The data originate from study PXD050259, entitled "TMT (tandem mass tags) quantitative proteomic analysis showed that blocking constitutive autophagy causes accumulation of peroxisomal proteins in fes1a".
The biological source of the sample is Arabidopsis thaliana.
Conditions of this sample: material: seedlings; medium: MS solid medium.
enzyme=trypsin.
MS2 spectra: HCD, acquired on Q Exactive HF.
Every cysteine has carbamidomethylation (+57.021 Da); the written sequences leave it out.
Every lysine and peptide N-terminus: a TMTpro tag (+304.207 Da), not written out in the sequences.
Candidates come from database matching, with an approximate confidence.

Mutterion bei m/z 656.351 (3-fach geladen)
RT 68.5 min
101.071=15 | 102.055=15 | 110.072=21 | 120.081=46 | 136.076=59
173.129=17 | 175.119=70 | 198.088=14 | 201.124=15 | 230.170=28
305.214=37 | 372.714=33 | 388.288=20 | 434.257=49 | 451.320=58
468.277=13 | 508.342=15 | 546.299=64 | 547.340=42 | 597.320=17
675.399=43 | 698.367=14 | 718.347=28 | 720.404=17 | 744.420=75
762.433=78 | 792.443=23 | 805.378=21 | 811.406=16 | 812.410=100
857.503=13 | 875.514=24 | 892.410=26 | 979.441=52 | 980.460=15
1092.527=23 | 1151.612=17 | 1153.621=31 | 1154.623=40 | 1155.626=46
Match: ELQSIISSSGN[Deamidated]GSLNR (secure, 98%)
Mods: deamidation on N11 | Formula: C75[13C]7H140N22[15N]2O31 | Theoretical neutral mass: 1966.0292 Da | Cleavages seen: 11 of 15 | Neutral mass: 1966.031 Da
What each peak is: {"101.07": "imm. Q", "102.06": "imm. E", "173.13": "internal-SI-CO", "175.12": "y1", "201.12": "internal-SI", "305.21": "intact tag", "434.26": "b1", "546.30": "y5", "547.34": "b2", "675.40": "b3", "718.35": "y7", "744.42": "b4-H2O", "762.43": "b4", "805.38": "y8", "857.50": "b5-H2O", "875.51": "b5", "892.41": "y9", "979.44": "y10", "1092.53": "y11"}